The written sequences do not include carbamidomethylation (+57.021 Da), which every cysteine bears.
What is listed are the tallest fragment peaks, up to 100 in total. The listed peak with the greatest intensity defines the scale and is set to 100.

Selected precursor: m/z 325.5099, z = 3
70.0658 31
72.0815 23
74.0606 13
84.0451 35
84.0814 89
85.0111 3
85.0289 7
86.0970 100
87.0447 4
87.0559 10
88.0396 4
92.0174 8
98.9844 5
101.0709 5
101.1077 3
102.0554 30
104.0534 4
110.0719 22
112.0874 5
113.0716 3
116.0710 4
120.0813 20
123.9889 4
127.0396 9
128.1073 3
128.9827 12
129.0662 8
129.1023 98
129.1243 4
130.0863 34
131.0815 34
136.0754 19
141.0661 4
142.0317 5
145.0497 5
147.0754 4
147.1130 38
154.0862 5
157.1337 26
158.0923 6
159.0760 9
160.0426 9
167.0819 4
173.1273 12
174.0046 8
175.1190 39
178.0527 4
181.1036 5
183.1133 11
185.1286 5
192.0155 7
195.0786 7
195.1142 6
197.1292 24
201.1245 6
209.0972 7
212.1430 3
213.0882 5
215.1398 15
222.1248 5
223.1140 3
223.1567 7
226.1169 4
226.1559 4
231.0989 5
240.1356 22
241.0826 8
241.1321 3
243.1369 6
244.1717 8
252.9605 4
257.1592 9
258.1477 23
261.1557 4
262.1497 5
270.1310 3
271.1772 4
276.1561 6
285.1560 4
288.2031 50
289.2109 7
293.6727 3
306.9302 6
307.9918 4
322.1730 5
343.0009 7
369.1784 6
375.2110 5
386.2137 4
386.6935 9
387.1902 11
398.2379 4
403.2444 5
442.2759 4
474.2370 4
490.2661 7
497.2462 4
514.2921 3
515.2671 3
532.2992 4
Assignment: TIEELQNK, probability 60%
Observed mass: 973.508 Da
Fragment ions: y1 147.1130; y1^2 74.0606; y2 261.1557; y2^2 131.0815; y3^2 195.1142; b2 215.1398; y1-H2O 129.1023; y1-NH3 130.0863; y4-NH3^2 243.1369; b2-H2O 197.1292; imm. E-H2O 84.0451; imm. K-NH3 84.0814; imm. L/I 86.0970; imm. N 87.0559; imm. Q 101.0709; imm. K 101.1077; imm. E 102.0554

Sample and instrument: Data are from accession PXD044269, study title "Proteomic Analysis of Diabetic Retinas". The specimen is from Mus musculus. Experimental condition: strain: C57BL/6J; material: retina; extract: global proteome (no glycan enrichment). The peptides come from proteins digested with trypsin. Acquisition details: instrument LTQ Orbitrap Velos, fragmentation HCD.